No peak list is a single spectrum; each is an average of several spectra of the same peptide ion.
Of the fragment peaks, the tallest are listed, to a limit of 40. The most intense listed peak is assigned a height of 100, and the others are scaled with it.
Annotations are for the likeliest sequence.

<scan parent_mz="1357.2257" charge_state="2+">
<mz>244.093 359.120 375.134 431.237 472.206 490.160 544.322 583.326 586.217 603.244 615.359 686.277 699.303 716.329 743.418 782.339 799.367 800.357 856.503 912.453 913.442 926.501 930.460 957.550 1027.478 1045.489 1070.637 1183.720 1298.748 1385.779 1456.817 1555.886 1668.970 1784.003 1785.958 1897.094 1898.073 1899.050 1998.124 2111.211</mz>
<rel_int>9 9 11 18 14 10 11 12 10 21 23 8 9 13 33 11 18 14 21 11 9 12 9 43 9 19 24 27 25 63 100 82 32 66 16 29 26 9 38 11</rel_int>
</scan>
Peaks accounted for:
y4: 431.237
y5 +L: 544.322
y6 +A: 615.359
y7 +Q: 743.418
y8 +L: 856.503
y9 +T: 957.550
y10 +L: 1070.637
y11 +L: 1183.720
y12 +D: 1298.748
y13 +S: 1385.779
y14 +A: 1456.817
y15 +V: 1555.886
y16 +I: 1668.970
y17 +D: 1784.003
y18 +L: 1897.094
y19 +T: 1998.124
y20 +L: 2111.211
b4: 472.206
b5 +M: 603.244
b6 +L: 716.329
b8 +TL: 930.460
b9 +D: 1045.489
b5-NH3: 586.217
b6-NH3: 699.303
b7-H2O: 799.367
b7-NH3: 800.357
b8-H2O: 912.453
b8-NH3: 913.442
b9-H2O: 1027.478
int NE: 244.093
int DNE: 359.120
int NEM: 375.134
int DNEM: 490.160
y18 isotope: 1898.073
y18 2nd isotope: 1899.050
Proposed sequence: LDNEMLTLDIVASDLLTLQALNAAR
Est. probability: 0.99
Formula: C117H201N31O40S
Matched intensity: 94%
Organism: Escherichia coli

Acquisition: Sample organism: Escherichia coli. Fragmentation | HCD.